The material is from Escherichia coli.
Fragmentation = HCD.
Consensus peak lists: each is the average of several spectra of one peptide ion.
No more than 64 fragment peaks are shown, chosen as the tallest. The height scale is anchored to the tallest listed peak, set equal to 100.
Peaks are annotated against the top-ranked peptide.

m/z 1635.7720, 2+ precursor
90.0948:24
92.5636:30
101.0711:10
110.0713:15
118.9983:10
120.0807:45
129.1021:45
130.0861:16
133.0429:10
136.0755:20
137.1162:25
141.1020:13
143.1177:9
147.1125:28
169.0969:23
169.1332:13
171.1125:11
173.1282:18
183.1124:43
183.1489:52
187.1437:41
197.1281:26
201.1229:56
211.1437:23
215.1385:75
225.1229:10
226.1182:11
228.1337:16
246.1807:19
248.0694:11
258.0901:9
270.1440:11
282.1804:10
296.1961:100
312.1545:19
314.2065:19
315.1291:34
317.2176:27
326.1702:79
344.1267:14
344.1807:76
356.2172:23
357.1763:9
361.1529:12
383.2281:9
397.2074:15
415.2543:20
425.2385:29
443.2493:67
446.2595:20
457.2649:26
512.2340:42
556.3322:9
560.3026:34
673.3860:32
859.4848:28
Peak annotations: 147.1125 y1, 246.1807 y2, 317.2176 y3, 446.2595 y4, 560.3026 y5, 673.3860 y6, 859.4848 y8, 201.1229 b2, 314.2065 b3, 443.2493 b4, 556.3322 b5, 129.1021 y1-H2O, 130.0861 y1-NH3, 183.1124 b2-H2O, 296.1961 b3-H2O, 425.2385 b4-H2O, 173.1282 a2, 415.2543 a4, 315.1291 NEA internal, 326.1702 PID internal, 344.1267 PMD internal, 344.1807 TLE internal, 356.2172 LEL internal, 357.1763 LNE internal, 397.2074 PIDA internal, 457.2649 TLEL internal, 512.2340 PIDAD internal, 120.0807 F immonium, 133.0429 C(cam) immonium
Peptide call: VTLELSGC[Carbamidomethyl]PIDADGFCPMDKFDSVLNEAVK - 90%
Species: Escherichia coli